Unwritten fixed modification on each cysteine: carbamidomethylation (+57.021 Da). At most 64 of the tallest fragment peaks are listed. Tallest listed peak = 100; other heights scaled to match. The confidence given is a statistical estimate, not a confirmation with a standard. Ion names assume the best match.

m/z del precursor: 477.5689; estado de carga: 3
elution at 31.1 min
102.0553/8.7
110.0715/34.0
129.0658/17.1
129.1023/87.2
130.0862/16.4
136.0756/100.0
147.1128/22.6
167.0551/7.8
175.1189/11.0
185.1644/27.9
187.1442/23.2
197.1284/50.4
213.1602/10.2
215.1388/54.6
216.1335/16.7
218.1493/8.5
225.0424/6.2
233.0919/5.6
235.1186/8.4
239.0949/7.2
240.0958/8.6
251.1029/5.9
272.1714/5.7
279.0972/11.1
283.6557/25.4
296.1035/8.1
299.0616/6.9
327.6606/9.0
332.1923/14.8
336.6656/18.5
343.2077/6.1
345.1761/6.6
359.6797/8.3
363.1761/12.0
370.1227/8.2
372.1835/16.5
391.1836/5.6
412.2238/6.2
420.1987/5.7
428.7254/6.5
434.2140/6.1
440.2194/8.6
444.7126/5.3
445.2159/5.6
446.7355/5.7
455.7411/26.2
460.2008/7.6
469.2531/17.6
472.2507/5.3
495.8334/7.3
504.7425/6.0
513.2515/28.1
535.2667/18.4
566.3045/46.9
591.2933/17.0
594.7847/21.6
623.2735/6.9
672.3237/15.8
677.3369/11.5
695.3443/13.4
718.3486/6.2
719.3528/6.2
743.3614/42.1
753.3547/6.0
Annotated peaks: 147.1128 [y(1) +K]; 218.1493 [y(2) +A]; 332.1923 [y(3) +N]; 469.2531 [y(4) +H]; 566.3045 [y(5) +P]; 283.6557 [y(5)++]; 695.3443 [y(6) +E]; 412.2238 [y(7)++ +K]; 455.7411 [y(8)++ +S]; 513.2515 [y(9)++ +D]; 594.7847 [y(10)++ +Y]; 129.1023 [y(1)-H2O]; 130.0862 [y(1)-NH3]; 677.3369 [y(6)-H2O]; 446.7355 [y(8)-H2O++]; 504.7425 [y(9)-NH3++]; 102.0553 [a(1)]; 215.1388 [a(2)]; 216.1335 [SK internal]; 235.1186 [PH internal]; 251.1029 [YD-CO internal]; 279.0972 [YD internal]; 345.1761 [SKE internal]; 420.1987 [PHNA internal]; 460.2008 [DSKE internal]; 110.0715 [imm. H]; 136.0756 [imm. Y]
Best match: EIYDSKEPHNAK
Estimated confidence: 99%
Modifications: none
Molecular formula: C62H95N17O22
Theoretical neutral mass: 1429.6838 Da
Matched intensity: 58%
Species: Homo sapiens
Neutral mass: 1429.685 Da
Stretches of unproven order: E1-I2

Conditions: Sample: Homo sapiens. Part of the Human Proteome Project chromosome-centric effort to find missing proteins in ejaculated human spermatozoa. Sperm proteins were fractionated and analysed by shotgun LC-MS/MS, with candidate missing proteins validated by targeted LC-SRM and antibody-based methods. Sample conditions: material: ejaculated spermatozoa. Enzyme: trypsin. Fragmentation method: HCD.